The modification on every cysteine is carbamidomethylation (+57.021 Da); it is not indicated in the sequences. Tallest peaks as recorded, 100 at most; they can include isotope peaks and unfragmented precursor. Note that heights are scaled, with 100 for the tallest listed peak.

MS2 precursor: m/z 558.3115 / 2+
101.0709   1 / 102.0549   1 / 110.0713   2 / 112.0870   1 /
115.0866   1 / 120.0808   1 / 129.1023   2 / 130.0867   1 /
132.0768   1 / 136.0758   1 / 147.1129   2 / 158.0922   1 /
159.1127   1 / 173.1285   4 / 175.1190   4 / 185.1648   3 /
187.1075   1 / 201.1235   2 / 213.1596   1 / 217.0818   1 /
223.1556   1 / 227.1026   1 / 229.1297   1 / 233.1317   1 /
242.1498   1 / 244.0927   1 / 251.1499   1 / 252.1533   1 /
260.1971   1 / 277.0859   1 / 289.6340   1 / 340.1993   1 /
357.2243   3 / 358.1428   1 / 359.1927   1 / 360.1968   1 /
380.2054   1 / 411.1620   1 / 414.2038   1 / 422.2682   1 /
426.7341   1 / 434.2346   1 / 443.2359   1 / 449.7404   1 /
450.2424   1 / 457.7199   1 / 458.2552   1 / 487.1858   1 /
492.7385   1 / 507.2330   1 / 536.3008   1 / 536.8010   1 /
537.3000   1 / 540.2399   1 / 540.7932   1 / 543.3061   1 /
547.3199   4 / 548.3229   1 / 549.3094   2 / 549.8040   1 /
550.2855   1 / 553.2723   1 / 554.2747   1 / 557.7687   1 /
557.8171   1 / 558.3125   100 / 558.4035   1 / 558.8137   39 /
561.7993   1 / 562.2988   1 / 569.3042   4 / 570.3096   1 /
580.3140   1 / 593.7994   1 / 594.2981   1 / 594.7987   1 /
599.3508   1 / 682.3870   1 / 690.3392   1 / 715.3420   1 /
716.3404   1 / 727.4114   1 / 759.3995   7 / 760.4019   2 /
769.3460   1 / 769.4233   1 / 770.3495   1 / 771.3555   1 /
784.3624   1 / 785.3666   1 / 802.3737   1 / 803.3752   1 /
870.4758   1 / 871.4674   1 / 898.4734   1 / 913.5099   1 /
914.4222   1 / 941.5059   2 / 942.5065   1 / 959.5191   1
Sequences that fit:
- SLRPDLSTAR (99%)
Modifications: none
Chemical formula: C46H82N16O16
Monoisotopic mass: 1114.6095 Da
Share of listed intensity explained: 77%
Cleavages seen: 7 of 9
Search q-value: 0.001
Species: Streptomyces albidoflavus
Neutral mass: 1114.608 Da
Cleavage: one end was not made by the enzyme
Order taken from the database: S1-L2, P4-D5
Peak identities:
- 112.09: immonium R-NH3
- 158.09: y(1)-NH3
- 173.13: a(2)
- 175.12: y(1)
- 201.12: b(2)
- 229.13: y(2)-NH3
- 340.20: b(3)-NH3
- 357.22: b(3)
- 380.21: y(7)++
- 426.73: b(8)-H2O++
- 434.23: y(4)
- 449.74: y(8)-NH3++
- 450.24: y(8)-NH3++ 13C
- 458.26: y(8)++
- 547.32: y(5)
- 548.32: y(5) 13C
- 549.31: parent-H2O++
- 549.80: parent-NH3++
- 558.31: parent++
- 558.81: parent++ 13C
- 569.30: b(5)
- 570.31: b(5) 13C
- 682.39: b(6)
- 759.40: y(7)
- 760.40: y(7) 13C
- 769.42: b(7)
- 870.48: b(8)
- 898.47: y(8)-NH3
- 913.51: a(9)
- 941.51: b(9)
- 942.51: b(9) 13C

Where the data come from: Proteins were cut into peptides with trypsin. MS instrument: Orbitrap Exploris 480 | fragmentation: HCD.